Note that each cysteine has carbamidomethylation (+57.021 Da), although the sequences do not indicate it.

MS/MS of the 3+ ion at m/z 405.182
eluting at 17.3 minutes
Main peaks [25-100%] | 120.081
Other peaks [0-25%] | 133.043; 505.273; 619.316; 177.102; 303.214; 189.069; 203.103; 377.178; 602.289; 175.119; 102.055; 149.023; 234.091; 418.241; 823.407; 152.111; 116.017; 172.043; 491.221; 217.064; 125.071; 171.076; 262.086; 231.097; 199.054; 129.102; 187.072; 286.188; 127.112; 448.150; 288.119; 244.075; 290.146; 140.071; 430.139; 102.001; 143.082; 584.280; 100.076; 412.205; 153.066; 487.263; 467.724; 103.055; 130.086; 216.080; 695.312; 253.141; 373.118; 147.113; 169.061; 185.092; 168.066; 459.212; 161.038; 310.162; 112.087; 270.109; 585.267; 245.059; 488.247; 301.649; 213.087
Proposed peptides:
- CTEGFNSDRK - firm
PTMs: only the fixed ones
Theoretical neutral mass: 1212.5193 Da
Explained intensity: 68%
Backbone bonds with an ion: 8 of 9
Peaks accounted for: 147.113: y1 +K, 303.214: y2 +R, 152.111: y2 2+, 418.241: y3 +D, 505.273: y4 +S, 253.141: y4 2+, 619.316: y5 +N, 310.162: y5 2+, 823.407: y7 +GF, 412.205: y7 2+, 262.086: b2 +CT, 448.150: b4 +EG, 129.102: y1-H2O, 130.086: y1-NH3, 286.188: y2-NH3, 487.263: y4-H2O, 488.247: y4-NH3, 602.289: y5-NH3, 301.649: y5-NH3 2+, 467.724: y8-H2O 2+, 244.075: b2-H2O, 373.118: b3-H2O, 430.139: b4-H2O, 133.043: a1, 234.091: a2, 169.061: int EG-H2O, 187.072: int EG, 203.103: int TE-CO, 213.087: int TE-H2O, 231.097: int TE, 270.109: int TEG-H2O, 288.119: int TEG, 102.055: E immonium, 112.087: R-NH3 immonium, 120.081: F immonium

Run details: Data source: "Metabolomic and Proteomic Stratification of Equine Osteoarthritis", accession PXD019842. Species of origin: Equus caballus. The sample: material: synovial fluid; extract: ProteoMiner depleted. Protein digestion was performed with trypsin. Spectra from Q Exactive.